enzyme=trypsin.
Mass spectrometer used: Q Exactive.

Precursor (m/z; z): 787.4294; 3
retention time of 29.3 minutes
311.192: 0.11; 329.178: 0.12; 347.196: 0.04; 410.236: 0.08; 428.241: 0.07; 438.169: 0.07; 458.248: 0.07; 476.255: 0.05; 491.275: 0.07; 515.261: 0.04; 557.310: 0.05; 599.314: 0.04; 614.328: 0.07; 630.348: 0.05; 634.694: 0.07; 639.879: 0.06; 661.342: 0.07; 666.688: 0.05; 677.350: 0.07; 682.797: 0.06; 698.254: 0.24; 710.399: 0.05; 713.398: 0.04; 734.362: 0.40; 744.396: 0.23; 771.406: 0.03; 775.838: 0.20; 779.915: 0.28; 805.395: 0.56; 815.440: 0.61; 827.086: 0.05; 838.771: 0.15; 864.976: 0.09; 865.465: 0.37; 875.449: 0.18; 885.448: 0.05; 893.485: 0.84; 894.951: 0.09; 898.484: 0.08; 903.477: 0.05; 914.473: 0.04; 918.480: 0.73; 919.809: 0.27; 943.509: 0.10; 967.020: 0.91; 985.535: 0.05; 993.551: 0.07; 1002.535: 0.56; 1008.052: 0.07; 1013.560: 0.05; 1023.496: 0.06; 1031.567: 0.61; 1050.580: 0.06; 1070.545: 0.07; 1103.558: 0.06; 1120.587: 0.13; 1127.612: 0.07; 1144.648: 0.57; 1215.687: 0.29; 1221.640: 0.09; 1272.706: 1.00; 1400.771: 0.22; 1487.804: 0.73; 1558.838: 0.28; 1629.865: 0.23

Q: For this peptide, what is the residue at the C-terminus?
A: The residue is arginine (R).

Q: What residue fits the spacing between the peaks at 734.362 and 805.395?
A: Observed difference: 71.033. Matching residue: alanine (A). Residue mass: 71.037.

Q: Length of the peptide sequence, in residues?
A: The peptide is 25 residues long.

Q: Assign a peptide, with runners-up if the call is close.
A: VGTVAFGVAASQGALLLAGGEKGMR (very high)

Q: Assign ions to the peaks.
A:
m/z 491.275: y4
m/z 734.362: y7
m/z 805.395: y8
m/z 918.480: y9
m/z 1031.567: y10
m/z 1144.648: y11
m/z 1215.687: y12
m/z 1272.706: y13
m/z 1400.771: y14
m/z 1487.804: y15
m/z 744.396: y15++
m/z 1558.838: y16
m/z 779.915: y16++
m/z 1629.865: y17
m/z 815.440: y17++
m/z 864.976: y18++
m/z 893.485: y19++
m/z 967.020: y20++
m/z 1002.535: y21++
m/z 1013.560: y10-H2O
m/z 1127.612: y11-NH3
m/z 771.406: y16-NH3++
m/z 410.236: b5-H2O
m/z 557.310: b6-H2O
m/z 614.328: b7-H2O
m/z 713.398: b8-H2O